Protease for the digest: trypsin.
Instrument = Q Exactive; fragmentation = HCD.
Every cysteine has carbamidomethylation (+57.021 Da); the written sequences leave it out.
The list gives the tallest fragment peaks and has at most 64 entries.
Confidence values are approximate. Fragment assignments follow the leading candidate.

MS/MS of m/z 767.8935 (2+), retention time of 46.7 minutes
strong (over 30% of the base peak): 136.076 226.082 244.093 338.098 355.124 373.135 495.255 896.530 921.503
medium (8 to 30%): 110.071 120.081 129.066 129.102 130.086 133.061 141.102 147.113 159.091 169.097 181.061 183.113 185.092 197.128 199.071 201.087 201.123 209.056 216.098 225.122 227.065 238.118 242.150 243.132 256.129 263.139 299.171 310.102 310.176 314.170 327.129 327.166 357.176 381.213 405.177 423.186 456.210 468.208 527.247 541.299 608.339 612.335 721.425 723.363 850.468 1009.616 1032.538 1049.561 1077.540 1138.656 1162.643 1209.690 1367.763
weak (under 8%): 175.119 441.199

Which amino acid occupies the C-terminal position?
K = lysine.

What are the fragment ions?
y_1 = 147.113, y_2 = 310.176, y_3 = 381.213, y_4 = 495.255, y_5 = 608.339, y_6 = 721.425, y_7 = 850.468, y_8 = 921.503, y_9 = 1049.561, y_10 = 1162.643, b_2 = 244.093, b_3 = 373.135, y_1-H2O = 129.102, y_1-NH3 = 130.086, y_9-NH3 = 1032.538, b_2-H2O = 226.082, b_2-NH3 = 227.065, b_3-H2O = 355.124, b_4-H2O = 468.208, a_2 = 216.098, internal AE = 201.087, internal EL-H2O = 225.122, internal LQ = 242.150, internal EL = 243.132, internal LNA = 299.171, internal AEL = 314.170, internal NEL = 357.176, imm Y = 136.076

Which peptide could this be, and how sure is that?
ENELQAELLNAYK
Certainty: 99%

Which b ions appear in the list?
b2 and b3.